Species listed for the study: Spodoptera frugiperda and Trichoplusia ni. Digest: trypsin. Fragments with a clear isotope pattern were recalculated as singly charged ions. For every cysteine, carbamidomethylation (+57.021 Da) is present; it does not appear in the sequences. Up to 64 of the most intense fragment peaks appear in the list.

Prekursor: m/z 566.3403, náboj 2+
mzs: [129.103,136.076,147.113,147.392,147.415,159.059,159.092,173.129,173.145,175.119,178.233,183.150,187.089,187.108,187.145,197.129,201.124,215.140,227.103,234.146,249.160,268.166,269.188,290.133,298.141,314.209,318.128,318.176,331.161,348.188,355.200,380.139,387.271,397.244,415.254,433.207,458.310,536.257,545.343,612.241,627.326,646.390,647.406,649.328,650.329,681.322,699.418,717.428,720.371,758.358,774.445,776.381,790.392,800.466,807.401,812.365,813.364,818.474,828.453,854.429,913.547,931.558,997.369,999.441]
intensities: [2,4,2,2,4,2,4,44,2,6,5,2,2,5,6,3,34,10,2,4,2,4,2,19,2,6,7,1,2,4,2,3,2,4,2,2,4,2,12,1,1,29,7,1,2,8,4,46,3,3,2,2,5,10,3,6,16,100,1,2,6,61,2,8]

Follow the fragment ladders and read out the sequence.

In neutral form, the 2+ precursor at m/z 566.3403 has a mass of 1130.666 Da.

Take water plus a proton (19.018) as the start and read the y series from the C-terminus:
y1 175.119: +156.101 = R
y3 387.271: +212.152 = a gap, perhaps L/I + V
y4 458.310: +71.039 = A
y5 545.343: +87.033 = S
y6 646.390: +101.047 = T
y7 717.428: +71.038 = A
y8 818.474: +101.046 = T
y9 931.558: +113.084 = L/I
What is left from the last y ion to MH+: 200.12 = a gap, perhaps L/I + S, or T + V

Start at 1.007 (a proton) and follow the b series from the N-terminus:
b2 201.124: +200.117 = a gap, perhaps L/I + S, or T + V
b3 314.209: +113.085 = L/I
b4 415.254: +101.045 = T

Putting the steps together: (200.117 Da)LTATSA(212.152 Da)R. This is not a full sequence. I and L are not distinguished.

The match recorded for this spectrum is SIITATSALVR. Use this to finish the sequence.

SI weighs 200.116, for the gap of 200.117.
LV weighs 212.152, for the gap of 212.152.
Its calculated mass is 1130.666 Da, and the precursor gives 1130.666.

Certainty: firm
Peak labels:
y1	175.12
y3	387.27
y4	458.31
y5	545.34
y6	646.39
y7	717.43
y8	818.47
y9	931.56
b2	201.12
b3	314.21
b4	415.25
y7-H2O	699.42
y8-H2O	800.47
y9-H2O	913.55
b4-H2O	397.24
a2	173.13
int. IT-CO	187.15
int. IT-H2O	197.13
int. IT	215.14
int. ATSA	331.16